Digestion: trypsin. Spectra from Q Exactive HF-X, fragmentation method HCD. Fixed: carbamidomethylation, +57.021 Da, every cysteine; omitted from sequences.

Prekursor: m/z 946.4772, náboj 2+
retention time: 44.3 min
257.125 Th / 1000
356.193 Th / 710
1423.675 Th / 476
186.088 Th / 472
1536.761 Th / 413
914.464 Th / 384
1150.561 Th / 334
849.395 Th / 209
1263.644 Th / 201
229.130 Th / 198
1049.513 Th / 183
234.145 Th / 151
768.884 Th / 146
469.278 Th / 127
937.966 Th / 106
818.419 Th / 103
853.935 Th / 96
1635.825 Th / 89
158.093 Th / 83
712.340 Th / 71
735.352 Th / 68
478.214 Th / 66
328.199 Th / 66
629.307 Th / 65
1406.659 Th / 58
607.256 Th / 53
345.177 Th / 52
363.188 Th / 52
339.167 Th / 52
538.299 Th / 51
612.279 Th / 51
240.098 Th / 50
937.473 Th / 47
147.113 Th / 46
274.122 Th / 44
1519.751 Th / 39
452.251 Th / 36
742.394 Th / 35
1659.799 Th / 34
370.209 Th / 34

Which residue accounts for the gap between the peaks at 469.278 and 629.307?
Observed 160.029, residue mass 160.031, matched to cysteine (C) with carbamidomethylation.

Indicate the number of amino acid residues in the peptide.
Residue count: 17.

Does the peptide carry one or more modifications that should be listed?
The answer is no.

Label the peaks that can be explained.
y1 (147.113); a2 (158.093); b2 (186.088); a3 (229.130); y2 (234.145); b3-NH3 (240.098); b3 (257.125); int(IC) (274.122); a4 (328.199); b4-NH3 (339.167); y3-H2O (345.177); b4 (356.193); y3 (363.188); b5-NH3 (452.251); b5 (469.278); y4 (478.214); y5 (607.256); b6-NH3 (612.279); b6 (629.307); y12(2+) (712.340); y6 (735.352); b7 (742.394); y13(2+) (768.884); y14(2+) (818.419); y7 (849.395); y15(2+) (853.935); precursor-H2O(2+) (937.473); precursor-NH3(2+) (937.966); y9 (1049.513); y10 (1150.561); y11 (1263.644); y12-NH3 (1406.659); y12 (1423.675); y13 (1536.761); y14 (1635.825)

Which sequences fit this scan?
1. NAAVICLTTVNKEDESK [0.99]

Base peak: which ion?
You are looking at b3 at m/z 257.125, which corresponds to the first 3 residues (NAA), charge 1+.

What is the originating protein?
60S ribosomal protein L7a (Esi_0043_0040, D8LN40), residues 190 to 206.

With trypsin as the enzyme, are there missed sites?
1, C-terminal to K12.

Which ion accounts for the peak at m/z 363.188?
The ion y3 gives the peak at m/z 363.188; it corresponds to the last 3 residues (ESK), charge 1+.